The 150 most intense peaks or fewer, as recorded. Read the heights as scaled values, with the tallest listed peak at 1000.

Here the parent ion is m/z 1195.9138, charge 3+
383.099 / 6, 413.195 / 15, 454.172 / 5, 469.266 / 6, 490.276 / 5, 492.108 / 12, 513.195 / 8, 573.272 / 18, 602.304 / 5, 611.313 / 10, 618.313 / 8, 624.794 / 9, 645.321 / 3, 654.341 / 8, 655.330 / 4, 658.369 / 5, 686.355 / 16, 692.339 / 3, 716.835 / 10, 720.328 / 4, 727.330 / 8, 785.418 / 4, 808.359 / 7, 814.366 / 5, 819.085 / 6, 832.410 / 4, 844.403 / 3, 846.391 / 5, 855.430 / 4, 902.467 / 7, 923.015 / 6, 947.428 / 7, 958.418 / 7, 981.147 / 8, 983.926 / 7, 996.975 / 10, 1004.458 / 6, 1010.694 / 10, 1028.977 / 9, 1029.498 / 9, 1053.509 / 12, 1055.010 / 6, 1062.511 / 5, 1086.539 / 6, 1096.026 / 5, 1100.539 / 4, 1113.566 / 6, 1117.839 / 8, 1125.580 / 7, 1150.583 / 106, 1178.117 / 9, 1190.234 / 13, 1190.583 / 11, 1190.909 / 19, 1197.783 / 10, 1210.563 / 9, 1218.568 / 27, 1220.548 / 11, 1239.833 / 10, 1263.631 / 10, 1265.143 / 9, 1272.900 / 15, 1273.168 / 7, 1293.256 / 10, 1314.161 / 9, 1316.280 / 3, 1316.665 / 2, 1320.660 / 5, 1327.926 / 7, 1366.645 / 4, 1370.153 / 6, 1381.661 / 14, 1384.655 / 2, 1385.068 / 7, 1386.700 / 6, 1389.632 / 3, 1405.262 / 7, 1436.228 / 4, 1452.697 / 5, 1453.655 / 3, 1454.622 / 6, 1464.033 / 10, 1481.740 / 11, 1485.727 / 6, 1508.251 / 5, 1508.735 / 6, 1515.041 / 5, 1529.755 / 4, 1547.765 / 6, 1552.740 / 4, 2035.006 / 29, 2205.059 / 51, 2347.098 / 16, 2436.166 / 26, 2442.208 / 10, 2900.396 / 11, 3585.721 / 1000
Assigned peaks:
ion	m/z
y7	855.43
y10 +PPT	1150.58
y11++ +A	611.31
y12 +C[Carbamidomethyl]	1381.66
y19++	1028.98
y24++	1263.63
y27 +C[Carbamidomethyl]TL	2900.40
b5	573.27
b6 +I	686.36
b7 +C[Carbamidomethyl]	846.39
b8 +T	947.43
b14	1529.76
b21	2205.06
b23 +C[Carbamidomethyl]A	2436.17
y11-H2O++	602.30
b22-H2O	2347.10
precursor-NH3+++	1190.23
precursor	3585.72
Top hit: C[Carbamidomethyl]LGELIC[Carbamidomethyl]TLNAANVPAGTEVVC[Carbamidomethyl]APPTAYIDFAR and a sodium ion in place of a proton (+21.982 Da), position not fixed by the fragments
Posterior probability: 0.40
Not ruled out: other, probability 0.60

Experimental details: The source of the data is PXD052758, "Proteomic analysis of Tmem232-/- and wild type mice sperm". Origin (species): Mus musculus. Conditions of this sample: material: sperm from caudal epididymis; time: 8 weeks old; multiplexed genotypes: Tmem232 knockout and wild type. Peptides were generated by digestion with trypsin. Instrument of acquisition: timsTOF Pro. Charge deconvolution was applied to those fragments whose charge was readable.